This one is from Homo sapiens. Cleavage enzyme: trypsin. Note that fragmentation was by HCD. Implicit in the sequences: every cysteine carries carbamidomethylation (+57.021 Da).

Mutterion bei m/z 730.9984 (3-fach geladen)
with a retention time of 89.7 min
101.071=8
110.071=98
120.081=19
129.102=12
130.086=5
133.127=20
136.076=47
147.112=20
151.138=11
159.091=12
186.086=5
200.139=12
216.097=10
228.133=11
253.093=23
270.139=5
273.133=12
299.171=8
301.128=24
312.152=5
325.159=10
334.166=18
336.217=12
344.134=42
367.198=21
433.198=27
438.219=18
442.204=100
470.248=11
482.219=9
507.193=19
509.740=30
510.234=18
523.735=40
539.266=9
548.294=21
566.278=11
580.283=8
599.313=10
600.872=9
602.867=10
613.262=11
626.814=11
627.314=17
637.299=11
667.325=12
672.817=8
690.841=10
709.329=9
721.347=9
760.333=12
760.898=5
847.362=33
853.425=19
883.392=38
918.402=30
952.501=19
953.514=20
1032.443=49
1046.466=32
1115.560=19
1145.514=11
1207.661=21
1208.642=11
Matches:
1. RSGHTQTDYINASFMDGYK	0.99
Chemical formula: C94H139N27O32S | Share of listed intensity explained: 60% | Cleavages seen: 13 of 18 | Precursor neutral mass: 2189.973 Da
Fragment assignments:
147.112,y1
367.198,y3
482.219,y4
613.262,y5
760.333,y6
847.362,y7
918.402,y8
1032.443,y9
438.219,b4
539.266,b5
270.139,b5^2+
667.325,b6
334.166,b6^2+
883.392,b8
442.204,b8^2+
1046.466,b9
523.735,b9^2+
580.283,b10^2+
637.299,b11^2+
672.817,b12^2+
129.102,y1-H2O
130.086,y1-NH3
325.159,b6-H2O^2+
433.198,b8-H2O^2+
186.086,int(NA)
200.139,int(IN-CO)
228.133,int(IN)
299.171,int(INA)
101.071,Q immonium
110.071,H immonium
120.081,F immonium
136.076,Y immonium